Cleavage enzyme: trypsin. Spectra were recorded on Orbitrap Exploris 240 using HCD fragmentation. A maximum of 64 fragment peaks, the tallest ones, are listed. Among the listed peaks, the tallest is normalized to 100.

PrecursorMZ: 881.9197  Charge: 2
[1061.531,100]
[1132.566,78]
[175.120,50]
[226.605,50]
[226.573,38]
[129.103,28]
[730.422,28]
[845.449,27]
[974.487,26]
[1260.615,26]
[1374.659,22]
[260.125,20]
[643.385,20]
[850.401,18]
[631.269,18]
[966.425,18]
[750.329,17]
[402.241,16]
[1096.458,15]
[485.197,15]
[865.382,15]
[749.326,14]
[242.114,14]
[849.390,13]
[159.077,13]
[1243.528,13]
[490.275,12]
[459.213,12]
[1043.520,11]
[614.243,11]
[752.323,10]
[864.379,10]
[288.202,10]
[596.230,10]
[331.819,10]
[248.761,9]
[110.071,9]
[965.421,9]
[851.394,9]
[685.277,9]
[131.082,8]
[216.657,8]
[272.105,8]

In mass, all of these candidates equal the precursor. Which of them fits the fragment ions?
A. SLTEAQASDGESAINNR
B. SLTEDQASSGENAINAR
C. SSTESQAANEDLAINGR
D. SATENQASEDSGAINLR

D
Matched fragment ions of the b and y series: 1 for A, 1 for B, 2 for C and 14 for D.

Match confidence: very high
Peak annotations:
y10: 1061.53
y11: 1132.57
y1: 175.12
y7: 730.42
y8: 845.45
y9: 974.49
y12: 1260.62
y13: 1374.66
b3: 260.13
y6: 643.39
b6: 631.27
y3: 402.24
b5-H2O: 485.20
b3-H2O: 242.11
b2: 159.08
y10-H2O: 1043.52
b6-NH3: 614.24
y2: 288.20
b7-NH3: 685.28
a2: 131.08